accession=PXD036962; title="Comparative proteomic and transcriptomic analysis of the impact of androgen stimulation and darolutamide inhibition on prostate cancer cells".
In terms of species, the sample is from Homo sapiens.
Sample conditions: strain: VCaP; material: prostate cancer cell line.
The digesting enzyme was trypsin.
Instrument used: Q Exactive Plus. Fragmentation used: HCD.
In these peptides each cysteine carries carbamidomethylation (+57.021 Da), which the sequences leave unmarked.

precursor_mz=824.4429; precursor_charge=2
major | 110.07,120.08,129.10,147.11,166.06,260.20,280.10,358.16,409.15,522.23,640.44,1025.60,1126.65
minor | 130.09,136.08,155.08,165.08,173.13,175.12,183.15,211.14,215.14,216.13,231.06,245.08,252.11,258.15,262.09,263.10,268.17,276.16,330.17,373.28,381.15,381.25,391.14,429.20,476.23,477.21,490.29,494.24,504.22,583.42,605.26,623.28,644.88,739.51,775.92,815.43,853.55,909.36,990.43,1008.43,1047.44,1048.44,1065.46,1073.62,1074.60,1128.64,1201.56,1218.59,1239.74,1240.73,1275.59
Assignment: [+27.9949]-HNELTGDNVGPLILK (90%)
PTMs: formylation on the N-terminus
Chemical formula: C72H118N20O24
Calculated mass: 1646.8628 Da
Share of listed intensity explained: 75%
Bonds covered: 12 of 14
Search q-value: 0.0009
Protein: CDGSH iron-sulfur domain-containing protein 2 (CISD2, Q8N5K1)
Organism: Homo sapiens
Observed mass: 1646.871 Da
Matched peaks: 110.07 -> imm(H) | 129.10 -> y1-H2O | 130.09 -> y1-NH3 | 147.11 -> y1 | 155.08 -> GP internal | 166.06 -> b1 | 183.15 -> PL-CO internal | 211.14 -> PL internal | 215.14 -> LT internal | 252.11 -> a2 | 260.20 -> y2 | 262.09 -> b2-H2O | 268.17 -> GPL internal | 280.10 -> b2 | 373.28 -> y3 | 381.15 -> a3 | 381.25 -> GPLI internal | 391.14 -> b3-H2O | 409.15 -> b3 | 494.24 -> a4 | 504.22 -> b4-H2O | 522.23 -> b4 | 583.42 -> y5 | 605.26 -> b5-H2O | 623.28 -> b5 | 640.44 -> y6 | 739.51 -> y7 | 815.43 -> p-H2O++ | 853.55 -> y8 | 909.36 -> b8 | 990.43 -> b9-H2O | 1008.43 -> b9 | 1025.60 -> y10 | 1047.44 -> b10-H2O | 1048.44 -> b10-NH3 | 1065.46 -> b10 | 1126.65 -> y11 | 1239.74 -> y12 | 1275.59 -> b12